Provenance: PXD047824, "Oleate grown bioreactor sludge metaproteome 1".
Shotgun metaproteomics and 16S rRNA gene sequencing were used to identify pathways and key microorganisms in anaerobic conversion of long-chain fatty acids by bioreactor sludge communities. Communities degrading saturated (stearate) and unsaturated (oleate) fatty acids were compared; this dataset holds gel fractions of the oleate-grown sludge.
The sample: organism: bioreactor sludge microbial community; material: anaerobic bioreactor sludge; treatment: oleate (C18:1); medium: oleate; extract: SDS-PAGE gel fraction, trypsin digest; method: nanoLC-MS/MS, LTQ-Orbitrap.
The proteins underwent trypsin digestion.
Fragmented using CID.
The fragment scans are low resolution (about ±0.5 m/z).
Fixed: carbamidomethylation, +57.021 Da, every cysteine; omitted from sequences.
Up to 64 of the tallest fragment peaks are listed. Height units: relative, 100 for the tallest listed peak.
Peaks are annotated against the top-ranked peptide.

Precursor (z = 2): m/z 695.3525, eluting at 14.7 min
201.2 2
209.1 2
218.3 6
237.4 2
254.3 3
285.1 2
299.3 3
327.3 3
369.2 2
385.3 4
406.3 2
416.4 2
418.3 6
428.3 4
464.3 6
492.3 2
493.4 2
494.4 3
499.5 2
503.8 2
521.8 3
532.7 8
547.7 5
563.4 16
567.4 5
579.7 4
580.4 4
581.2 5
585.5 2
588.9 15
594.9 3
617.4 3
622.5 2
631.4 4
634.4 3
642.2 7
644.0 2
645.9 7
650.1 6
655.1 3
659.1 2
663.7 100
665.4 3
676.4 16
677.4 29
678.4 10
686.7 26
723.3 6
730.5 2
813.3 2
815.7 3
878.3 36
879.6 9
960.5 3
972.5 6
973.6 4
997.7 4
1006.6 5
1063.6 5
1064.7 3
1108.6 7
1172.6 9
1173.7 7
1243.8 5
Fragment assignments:
* 218.3 = y(2)
* 418.3 = y(4)
* 634.4 = y(6)
* 878.3 = y(8)
* 1006.6 = y(9)
* 503.8 = y(9)^2
* 1063.6 = y(10)
* 588.9 = y(11)^2
* 645.9 = y(12)^2
* 327.3 = b(3)
* 972.5 = b(9)
* 1172.6 = b(11)
* 1243.8 = b(12)
* 201.2 = y(2)-17
* 494.4 = b(5)-18
* 299.3 = a(3)
* 686.7 = precursor-18^2
* 973.6 = b(9) iso1
* 1064.7 = y(10) iso1
* 1173.7 = b(11) iso1
Best match: VNLGKPM[+15.9949]SEAEAK (confidence 0.90)
Modified residues: oxidation on M7 | Chemical formula: C58H100N16O21S | Monoisotopic mass: 1388.6970 Da | Precursor mass error: -4.7 ppm | Matched intensity: 33% | Cleavages seen: 9 of 12